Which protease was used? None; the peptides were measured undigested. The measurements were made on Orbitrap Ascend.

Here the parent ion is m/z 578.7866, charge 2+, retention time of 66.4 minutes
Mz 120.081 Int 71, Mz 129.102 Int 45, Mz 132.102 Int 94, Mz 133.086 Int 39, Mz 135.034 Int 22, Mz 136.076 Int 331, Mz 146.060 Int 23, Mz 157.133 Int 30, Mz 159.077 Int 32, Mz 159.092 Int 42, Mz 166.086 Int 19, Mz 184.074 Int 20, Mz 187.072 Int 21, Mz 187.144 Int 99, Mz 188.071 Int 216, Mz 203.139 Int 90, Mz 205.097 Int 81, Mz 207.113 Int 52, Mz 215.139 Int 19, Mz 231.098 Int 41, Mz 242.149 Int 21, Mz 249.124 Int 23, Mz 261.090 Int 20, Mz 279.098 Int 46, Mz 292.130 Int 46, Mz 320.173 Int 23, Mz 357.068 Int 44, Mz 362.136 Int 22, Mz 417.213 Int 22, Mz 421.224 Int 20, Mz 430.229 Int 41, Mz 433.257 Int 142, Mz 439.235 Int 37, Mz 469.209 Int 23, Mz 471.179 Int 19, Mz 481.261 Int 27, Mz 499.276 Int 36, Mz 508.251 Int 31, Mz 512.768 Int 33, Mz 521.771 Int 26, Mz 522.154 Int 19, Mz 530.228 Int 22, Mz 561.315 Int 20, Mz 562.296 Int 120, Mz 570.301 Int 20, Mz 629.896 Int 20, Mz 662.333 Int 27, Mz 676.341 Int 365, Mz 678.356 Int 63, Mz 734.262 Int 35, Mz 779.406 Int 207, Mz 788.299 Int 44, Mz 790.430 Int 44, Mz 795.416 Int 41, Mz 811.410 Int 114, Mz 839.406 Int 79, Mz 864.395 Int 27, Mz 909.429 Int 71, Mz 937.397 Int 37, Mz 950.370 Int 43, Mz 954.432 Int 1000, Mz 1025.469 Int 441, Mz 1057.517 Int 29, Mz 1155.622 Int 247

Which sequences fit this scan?
RYLENYDAI (firm, 99%)

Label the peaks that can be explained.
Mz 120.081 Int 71 none, Mz 129.102 Int 45 none, Mz 132.102 Int 94 y_1, Mz 133.086 Int 39 none, Mz 135.034 Int 22 none, Mz 136.076 Int 331 Y immonium, Mz 146.060 Int 23 none, Mz 157.133 Int 30 none, Mz 159.077 Int 32 int(DA-CO), Mz 159.092 Int 42 none, Mz 166.086 Int 19 none, Mz 184.074 Int 20 none, Mz 187.072 Int 21 int(DA), Mz 187.144 Int 99 none, Mz 188.071 Int 216 none, Mz 203.139 Int 90 y_2, Mz 205.097 Int 81 none, Mz 207.113 Int 52 none, Mz 215.139 Int 19 none, Mz 231.098 Int 41 none, Mz 242.149 Int 21 none, Mz 249.124 Int 23 none, Mz 261.090 Int 20 none, Mz 279.098 Int 46 int(YD), Mz 292.130 Int 46 none, Mz 320.173 Int 23 b_2, Mz 357.068 Int 44 none, Mz 362.136 Int 22 none, Mz 417.213 Int 22 none, Mz 421.224 Int 20 none, Mz 430.229 Int 41 none, Mz 433.257 Int 142 b_3, Mz 439.235 Int 37 none, Mz 469.209 Int 23 b_7-NH3²⁺, Mz 471.179 Int 19 none, Mz 481.261 Int 27 none, Mz 499.276 Int 36 none, Mz 508.251 Int 31 none, Mz 512.768 Int 33 none, Mz 521.771 Int 26 none, Mz 522.154 Int 19 none, Mz 530.228 Int 22 none, Mz 561.315 Int 20 none, Mz 562.296 Int 120 b_4, Mz 570.301 Int 20 none, Mz 629.896 Int 20 none, Mz 662.333 Int 27 none, Mz 676.341 Int 365 b_5, Mz 678.356 Int 63 none, Mz 734.262 Int 35 none, Mz 779.406 Int 207 none, Mz 788.299 Int 44 none, Mz 790.430 Int 44 none, Mz 795.416 Int 41 none, Mz 811.410 Int 114 a_6, Mz 839.406 Int 79 b_6, Mz 864.395 Int 27 none, Mz 909.429 Int 71 none, Mz 937.397 Int 37 none, Mz 950.370 Int 43 none, Mz 954.432 Int 1000 b_7, Mz 1025.469 Int 441 b_8, Mz 1057.517 Int 29 none, Mz 1155.622 Int 247 none

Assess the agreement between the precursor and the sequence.
The error is +2.3 ppm relative to the theoretical m/z of 578.7853.

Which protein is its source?
Ubiquitin carboxyl-terminal hydrolase isozyme L3 (UCHL3, P15374), residues 136 to 144.

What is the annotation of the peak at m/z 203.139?
Peak m/z 203.139 -> y_2: the last 2 residues (AI), charge 1+.

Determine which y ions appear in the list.
y1 and y2.